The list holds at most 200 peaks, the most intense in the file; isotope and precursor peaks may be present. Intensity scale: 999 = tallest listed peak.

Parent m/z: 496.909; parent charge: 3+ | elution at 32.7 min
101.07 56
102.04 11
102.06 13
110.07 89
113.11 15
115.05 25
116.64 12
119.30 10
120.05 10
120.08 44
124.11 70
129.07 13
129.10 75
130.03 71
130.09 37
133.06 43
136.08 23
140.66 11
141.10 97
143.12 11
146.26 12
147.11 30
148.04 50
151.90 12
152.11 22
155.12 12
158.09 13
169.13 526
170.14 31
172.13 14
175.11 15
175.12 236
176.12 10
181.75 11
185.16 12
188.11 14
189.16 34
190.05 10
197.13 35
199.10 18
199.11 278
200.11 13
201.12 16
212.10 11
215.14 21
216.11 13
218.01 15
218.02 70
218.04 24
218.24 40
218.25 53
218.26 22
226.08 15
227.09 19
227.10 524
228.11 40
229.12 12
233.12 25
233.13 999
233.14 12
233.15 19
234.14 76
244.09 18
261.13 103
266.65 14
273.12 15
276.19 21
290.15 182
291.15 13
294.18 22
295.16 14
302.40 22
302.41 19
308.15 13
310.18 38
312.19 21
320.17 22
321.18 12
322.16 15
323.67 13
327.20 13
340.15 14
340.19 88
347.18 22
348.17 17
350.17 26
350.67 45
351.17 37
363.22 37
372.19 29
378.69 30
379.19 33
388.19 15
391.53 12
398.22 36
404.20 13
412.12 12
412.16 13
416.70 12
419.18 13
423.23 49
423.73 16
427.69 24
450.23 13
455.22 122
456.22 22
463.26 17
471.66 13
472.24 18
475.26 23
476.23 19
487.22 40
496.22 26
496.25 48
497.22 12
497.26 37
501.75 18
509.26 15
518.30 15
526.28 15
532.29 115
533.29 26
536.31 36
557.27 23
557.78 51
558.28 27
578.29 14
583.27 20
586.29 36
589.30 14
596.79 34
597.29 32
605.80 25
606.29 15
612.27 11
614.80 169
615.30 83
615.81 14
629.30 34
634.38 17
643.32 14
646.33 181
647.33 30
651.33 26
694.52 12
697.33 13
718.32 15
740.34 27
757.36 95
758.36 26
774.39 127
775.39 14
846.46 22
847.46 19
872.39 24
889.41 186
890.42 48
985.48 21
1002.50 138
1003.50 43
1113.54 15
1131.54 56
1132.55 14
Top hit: M(ox)LPEIDQNK(gg)DR (0.99)
Share of listed intensity explained: 61%; Species: Homo sapiens; Measured neutral mass: 1487.705 Da; Stretches of unproven order: M1-L2
Fragment matches: 101.07 [Q immonium]; 102.06 [E immonium]; 120.05 [a1]; 158.09 [y1-NH3]; 175.12 [y1]; 176.12 [y1 M+1]; 197.13 [b2-CH4SO]; 199.11 [int(PE-CO)]; 200.11 [int(PE-CO) M+1]; 201.12 [int(ID-CO)]; 227.10 [int(PE)]; 228.11 [int(PE) M+1]; 229.12 [int(ID)]; 233.13 [a2]; 234.14 [a2 M+1]; 244.09 [int(DQ)]; 261.13 [b2]; 266.65 [y3²⁺]; 273.12 [y2-NH3]; 290.15 [y2]; 291.15 [y2 M+1]; 294.18 [b3-CH4SO]; 323.67 [y4²⁺]; 340.19 [int(LPE)]; 378.69 [y5-H2O²⁺]; 379.19 [y5-NH3²⁺]; 423.23 [b4-CH4SO]; 455.22 [int(PEID)]; 456.22 [int(PEID) M+1]; 487.22 [b4]; 501.75 [y7²⁺]; 532.29 [y3]; 533.29 [y3 M+1]; 536.31 [b5-CH4SO]; 557.27 [y8-H2O²⁺]; 583.27 [int(PEIDQ)]; 605.80 [y9-H2O²⁺]; 606.29 [y9-NH3²⁺]; 614.80 [y9²⁺]; 615.30 [y9²⁺ M+1]; 615.81 [y9²⁺ M+2]; 629.30 [y4-NH3]; 646.33 [y4]; 647.33 [y4 M+1]; 651.33 [b6-CH4SO]; 697.33 [b6-H2O]; 757.36 [y5-NH3]; 758.36 [y5-NH3 M+1]; 774.39 [y5]; 775.39 [y5 M+1]; 872.39 [y6-NH3]; 889.41 [y6]; 890.42 [y6 M+1]; 985.48 [y7-NH3]; 1002.50 [y7]; 1003.50 [y7 M+1]; 1113.54 [y8-H2O]; 1131.54 [y8]; 1132.55 [y8 M+1]

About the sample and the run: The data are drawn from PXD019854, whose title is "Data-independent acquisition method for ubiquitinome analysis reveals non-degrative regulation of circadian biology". Derived from Homo sapiens. The sample: strain: U2OS; material: cells; treatment: MG132 (proteasome inhibitor); dose: 10 µM; time: 4 h; medium: DMEM with 10% fetal bovine serum; extract: diGly (K-ε-GG) antibody enrichment; fraction: pool P2. Enzyme: trypsin. Measured on Q Exactive (HCD).